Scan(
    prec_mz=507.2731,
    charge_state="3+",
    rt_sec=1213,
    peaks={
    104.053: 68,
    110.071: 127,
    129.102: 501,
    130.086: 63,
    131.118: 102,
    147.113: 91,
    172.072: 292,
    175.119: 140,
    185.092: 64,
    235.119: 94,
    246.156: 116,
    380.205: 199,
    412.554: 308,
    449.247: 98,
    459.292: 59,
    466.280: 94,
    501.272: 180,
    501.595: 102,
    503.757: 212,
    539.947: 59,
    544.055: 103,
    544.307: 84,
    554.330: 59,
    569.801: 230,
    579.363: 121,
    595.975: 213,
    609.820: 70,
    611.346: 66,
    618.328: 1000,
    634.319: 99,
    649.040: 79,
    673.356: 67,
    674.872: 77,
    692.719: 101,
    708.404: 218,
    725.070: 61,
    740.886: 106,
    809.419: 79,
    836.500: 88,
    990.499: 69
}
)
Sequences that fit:
1. GNLPHIEDRLEAR (99%)
Theoretical neutral mass: 1518.7903 Da
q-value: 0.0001
Organism: Akkermansia muciniphila
Precursor neutral mass: 1518.797 Da
Annotated peaks: 110.071 -> immonium H, 172.072 -> b2, 175.119 -> y1, 235.119 -> int(PH), 246.156 -> y2, 380.205 -> y6^2+, 412.554 -> y10^3+, 501.272 -> y8^2+, 501.595 -> p-NH3^3+, 569.801 -> y9^2+, 609.820 -> y10-NH3^2+, 618.328 -> y10^2+, 674.872 -> y11^2+
Likely also present: KDPAHDEESALKEIYKR, 4+, precursor 508.02. Ions: 466.280 -> y3, 579.363 -> y4, 708.404 -> y5, 836.500 -> y6

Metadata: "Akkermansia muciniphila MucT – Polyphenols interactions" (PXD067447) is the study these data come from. The sample was taken from Akkermansia muciniphila ATCC BAA-835. Proteins were cut into peptides with trypsin. Spectra were acquired by HCD fragmentation; the instrument was Orbitrap Exploris 480.